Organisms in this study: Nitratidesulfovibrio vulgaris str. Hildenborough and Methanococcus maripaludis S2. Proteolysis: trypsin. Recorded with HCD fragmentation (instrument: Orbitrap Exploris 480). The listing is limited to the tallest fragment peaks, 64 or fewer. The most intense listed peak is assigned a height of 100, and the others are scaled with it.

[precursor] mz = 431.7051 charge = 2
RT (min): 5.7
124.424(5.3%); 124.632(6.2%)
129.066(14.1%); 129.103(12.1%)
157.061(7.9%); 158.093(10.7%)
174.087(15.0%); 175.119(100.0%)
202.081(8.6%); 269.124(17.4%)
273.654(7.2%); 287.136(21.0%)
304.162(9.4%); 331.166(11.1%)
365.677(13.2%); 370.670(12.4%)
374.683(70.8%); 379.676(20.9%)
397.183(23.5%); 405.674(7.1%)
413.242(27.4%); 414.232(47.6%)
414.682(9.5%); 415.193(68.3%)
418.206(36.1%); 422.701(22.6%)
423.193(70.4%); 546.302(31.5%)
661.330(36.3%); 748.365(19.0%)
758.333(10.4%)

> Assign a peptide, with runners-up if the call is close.
* NSDKNER (almost certain)

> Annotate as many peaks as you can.
| m/z | ion |
|---|---|
| 158.093 | y1-NH3 |
| 174.087 | a2 |
| 175.119 | y1 |
| 202.081 | b2 |
| 273.654 | y4++ |
| 287.136 | y2-NH3 |
| 304.162 | y2 |
| 331.166 | y5++ |
| 365.677 | y6-H2O++ |
| 374.683 | y6++ |
| 418.206 | y3 |
| 422.701 | prec-H2O++ |
| 423.193 | prec-NH3++ |
| 546.302 | y4 |
| 661.330 | y5 |
| 748.365 | y6 |

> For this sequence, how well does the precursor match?
The calculated m/z equals 431.7043; accordingly, the error equals +1.8 ppm.

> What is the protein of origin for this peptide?
thymine-DNA glycosylase (nth1, Q6LZT6, Methanococcus maripaludis), residues 31 to 37.

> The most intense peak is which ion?
The peak at m/z 175.119 comes from y1, that is, the last residue (R), charge 1+.

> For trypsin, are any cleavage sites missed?
1 (after K4).